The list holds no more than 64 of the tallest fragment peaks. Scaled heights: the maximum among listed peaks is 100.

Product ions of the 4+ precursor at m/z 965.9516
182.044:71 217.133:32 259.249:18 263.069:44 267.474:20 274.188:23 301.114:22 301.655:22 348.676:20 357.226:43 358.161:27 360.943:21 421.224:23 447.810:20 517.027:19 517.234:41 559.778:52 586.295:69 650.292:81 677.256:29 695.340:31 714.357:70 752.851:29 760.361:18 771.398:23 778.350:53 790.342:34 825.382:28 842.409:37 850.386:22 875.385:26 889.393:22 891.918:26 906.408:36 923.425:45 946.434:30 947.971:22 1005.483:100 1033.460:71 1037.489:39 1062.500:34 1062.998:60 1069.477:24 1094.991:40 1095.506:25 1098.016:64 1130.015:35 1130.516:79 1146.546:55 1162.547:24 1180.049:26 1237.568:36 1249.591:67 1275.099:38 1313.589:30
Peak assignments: {"y2": 274.188, "y3": 421.224, "y6": 650.292, "y7": 778.350, "y8": 906.408, "y9": 1069.477, "y11": 1313.589, "y15²⁺": 923.425, "y19²⁺": 1130.015, "b2": 263.069, "b6": 677.256, "b7": 790.342, "b9": 1033.460, "b9²⁺": 517.234, "b10": 1146.546, "y3-CH4SO": 357.226, "y6-CH4SO": 586.295, "y7-CH4SO": 714.357, "y8-CH4SO": 842.409, "y8-NH3": 889.393, "y11-CH4SO": 1249.591, "y19-CH4SO²⁺": 1098.016, "b20-NH3²⁺": 1130.516, "int(ADN)": 301.114, "int(LED)": 358.161}
Candidate sequences:
  DM(ox)TGQQIKDILEDVADNLFNRDPFYQQGGDM(ox)VR, probability 0.90
Molecular formula: C164H254N46O58S2; Calculated monoisotopic mass: 3859.7782 Da; Error: -0.2 ppm; Cleavages seen: 14 of 32; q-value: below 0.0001; Protein match: Sulfur oxidation protein SoxB (soxB, Q8KDM5); Protein positions: 496-528; Order taken from the database: D1-M2, T3-Q6, K8-D9, L11-V14, A15-L18, F19-D22, P23-F24, G28-D30, V32-R33

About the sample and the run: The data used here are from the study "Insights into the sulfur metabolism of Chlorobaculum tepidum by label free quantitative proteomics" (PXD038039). The material is from Chlorobaculum tepidum TLS. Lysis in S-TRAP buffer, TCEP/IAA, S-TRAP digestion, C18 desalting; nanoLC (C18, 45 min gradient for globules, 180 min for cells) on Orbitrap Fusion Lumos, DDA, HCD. Sample details: material: whole cell lysate; time: 40 hours post incubation. enzyme=trypsin. Acquired with HCD fragmentation.